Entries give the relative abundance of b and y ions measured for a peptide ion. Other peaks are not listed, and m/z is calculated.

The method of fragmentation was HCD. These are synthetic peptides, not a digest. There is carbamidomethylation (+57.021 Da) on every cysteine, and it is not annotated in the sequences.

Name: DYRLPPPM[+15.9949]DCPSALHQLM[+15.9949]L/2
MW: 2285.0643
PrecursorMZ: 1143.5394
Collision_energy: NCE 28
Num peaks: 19
279.14 10 y2
392.22 12 y3
435.20 40 b3
520.28 28 y4
548.28 81 b4
645.34 24 b5
657.34 66 y5
742.39 11 b6
758.83 13 b13 2+
770.42 17 y6
815.37 13 b14 2+
869.90 15 y15 2+
883.90 38 b15 2+
947.93 89 b16 2+
1004.47 100 b17 2+
1025.54 12 y9
1086.03 68 y18 2+
1101.50 45 b9
1185.58 25 y10

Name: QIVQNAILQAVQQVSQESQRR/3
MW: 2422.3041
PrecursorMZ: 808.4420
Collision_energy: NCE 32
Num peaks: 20
175.12 19 y1
242.15 91 b2
273.66 5 y4 2+
341.22 37 b3
469.28 4 b4
546.31 6 y4
559.29 4 y9 2+
583.32 8 b5
623.32 4 y10 2+
672.85 12 y11 2+
708.37 27 y12 2+
767.44 5 b7
772.40 54 y13 2+
828.94 100 y14 2+
885.48 67 y15 2+
890.44 3 y7
921.00 58 y16 2+
978.02 77 y17 2+
1042.05 74 y18 2+
1091.59 83 y19 2+

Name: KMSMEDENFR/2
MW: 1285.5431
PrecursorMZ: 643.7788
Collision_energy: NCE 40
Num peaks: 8
175.12 100 y1
322.19 5 y2
436.23 6 y3
565.27 13 y4
680.30 7 y5
809.34 9 y6
1027.41 23 y8
1158.46 16 y9

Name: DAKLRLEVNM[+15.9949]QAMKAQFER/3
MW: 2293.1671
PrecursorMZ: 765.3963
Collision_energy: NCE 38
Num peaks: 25
175.12 88 y1
187.07 11 b2
226.12 6 y3 2+
304.16 10 y2
389.71 10 y6 2+
413.74 12 b7 2+
428.25 6 b4
451.23 15 y3
463.28 5 b8 2+
520.30 11 b9 2+
579.29 35 y4
584.35 10 b5
593.82 11 b10 2+
628.30 3 y10 2+
650.33 100 y5
657.85 7 b11 2+
697.44 4 b6
778.42 65 y6
826.48 32 b7
909.46 60 y7
925.55 21 b8
980.50 48 y8
990.51 8 y16 2+
1039.59 28 b9
1108.56 10 y9

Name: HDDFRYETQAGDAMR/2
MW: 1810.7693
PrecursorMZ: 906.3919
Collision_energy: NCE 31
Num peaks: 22
175.12 16 y1
253.09 6 b2
306.16 3 y2
368.12 4 b3
377.20 46 y3
549.24 2 y5
620.28 3 y6
632.27 2 b10 2+
649.30 2 y11 2+
671.29 4 b5
718.30 8 b12 2+
722.84 100 y12 2+
748.34 2 y7
753.82 5 b13 2+
780.35 62 y13 2+
819.34 3 b14 2+
837.86 5 y14 2+
849.39 11 y8
963.40 4 b7
978.43 4 y9
1141.49 7 y10
1435.59 17 b12

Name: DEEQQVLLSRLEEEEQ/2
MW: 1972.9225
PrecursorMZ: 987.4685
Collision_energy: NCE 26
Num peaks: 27
147.08 100 y1
245.08 25 b2
276.12 25 y2
374.12 24 b3
405.16 15 y3
502.18 22 b4
534.20 20 y4
630.24 45 b5
663.25 7 y5
729.30 51 b6
776.33 8 y6
785.39 8 b13 2+
842.39 23 b7
849.91 8 b14 2+
914.43 16 b15 2+
932.43 28 y7
955.47 19 b8
1019.46 84 y8
1042.51 5 b9
1132.55 58 y9
1198.61 21 b10
1245.63 74 y10
1311.69 13 b11
1344.70 24 y11
1440.73 17 b12
1472.76 8 y12
1569.78 6 b13

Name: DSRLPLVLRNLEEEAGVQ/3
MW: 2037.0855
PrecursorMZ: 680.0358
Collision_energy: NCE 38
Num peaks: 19
147.08 100 y1
203.07 2 b2
246.14 9 y2
303.17 1 y3
359.17 10 b3
472.25 5 b4
525.82 4 b9 2+
582.85 5 b10 2+
639.39 5 b11 2+
682.39 4 b6
703.91 18 b12 2+
768.43 25 b13 2+
781.46 7 b7
832.95 41 b14 2+
840.47 3 y15 2+
868.47 15 b15 2+
894.54 3 b8
896.98 86 b16 2+
946.52 7 b17 2+

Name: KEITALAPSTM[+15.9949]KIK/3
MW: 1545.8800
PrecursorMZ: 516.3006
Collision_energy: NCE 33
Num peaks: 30
147.11 16 y1
258.14 6 b2
260.20 4 y2
268.17 7 y4 2+
318.69 2 y5 2+
328.70 2 b6 2+
362.21 2 y6 2+
364.22 1 b7 2+
371.23 8 b3
388.29 3 y3
410.73 100 y7 2+
446.25 10 y8 2+
472.28 4 b4
502.79 1 y9 2+
506.79 2 b10 2+
535.33 5 y4
543.31 73 b5
588.84 2 y11 2+
636.37 14 y5
644.35 1 b12 2+
645.38 2 y12 2+
656.40 56 b6
700.89 1 b13 2+
709.90 2 y13 2+
723.41 22 y6
727.43 28 b7
820.46 58 y7
891.50 8 y8
1004.58 1 y9
1176.67 1 y11

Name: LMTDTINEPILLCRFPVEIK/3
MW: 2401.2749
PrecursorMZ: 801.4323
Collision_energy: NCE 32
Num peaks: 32
147.11 18 y1
245.13 57 b2
260.20 44 y2
346.18 11 b3
389.24 11 y3
461.21 5 b4
562.25 9 b5
581.33 1 y9 2+
585.36 17 y5
637.87 4 y10 2+
694.41 2 y11 2+
732.43 6 y6
742.94 81 y12 2+
789.38 6 b7
807.46 27 y13 2+
864.48 100 y14 2+
888.53 6 y7
921.02 41 y15 2+
971.55 47 y16 2+
1007.53 2 b17 2+
1029.06 36 y17 2+
1048.56 18 y8
1079.58 98 y18 2+
1128.59 2 b19 2+
1145.10 10 y19 2+
1161.64 11 y9
1274.73 12 y10
1354.73 1 b12
1387.81 1 y11
1484.87 20 y12
1613.91 1 y13
1727.95 2 y14

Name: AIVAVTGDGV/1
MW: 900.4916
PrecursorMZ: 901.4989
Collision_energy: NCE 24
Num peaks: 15
175.11 1 y2
185.13 3 b2
284.20 17 b3
290.13 2 y3
347.16 3 y4
355.23 90 b4
448.20 59 y5
454.30 100 b5
547.27 41 y6
555.35 64 b6
612.37 18 b7
618.31 34 y7
717.38 18 y8
727.40 45 b8
784.42 29 b9

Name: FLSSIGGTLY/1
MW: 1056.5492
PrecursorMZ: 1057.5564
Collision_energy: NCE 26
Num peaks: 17
182.08 1 y1
261.16 56 b2
295.17 21 y2
348.19 43 b3
396.21 8 y3
435.22 100 b4
453.23 8 y4
510.26 44 y5
548.31 84 b5
605.33 55 b6
623.34 82 y6
662.35 27 b7
710.37 53 y7
763.40 100 b8
797.40 54 y8
876.48 73 b9
910.49 4 y9

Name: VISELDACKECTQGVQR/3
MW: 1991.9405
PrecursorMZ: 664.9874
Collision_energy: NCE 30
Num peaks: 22
175.12 5 y1
213.16 18 b2
300.19 3 b3
303.18 3 y2
402.25 1 y3
429.23 2 b4
459.27 6 y4
553.27 4 y9 2+
573.28 2 b10 2+
587.33 3 y5
633.29 7 y10 2+
668.81 15 y11 2+
688.37 4 y6
726.32 22 y12 2+
782.86 18 y13 2+
847.39 8 y14 2+
848.40 10 y7
890.90 100 y15 2+
947.44 9 y16 2+
977.45 10 y8
1105.54 5 y9
1265.57 3 y10

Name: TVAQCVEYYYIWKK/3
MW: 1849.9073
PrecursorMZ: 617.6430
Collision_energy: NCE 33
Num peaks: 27
147.11 16 y1
201.12 100 b2
272.16 8 b3
275.21 36 y2
287.69 1 y4 2+
369.22 3 y5 2+
400.22 4 b4
450.75 4 y6 2+
461.29 66 y3
532.28 4 y7 2+
560.25 9 b5
574.37 30 y4
596.81 3 y8 2+
646.34 4 y9 2+
659.32 2 b6
726.36 24 y10 2+
737.43 34 y5
788.36 4 b7
790.38 4 y11 2+
825.90 25 y12 2+
875.44 1 y13 2+
900.50 27 y6
951.42 1 b8
1063.56 30 y7
1192.60 41 y8
1291.67 18 y9
1451.70 23 y10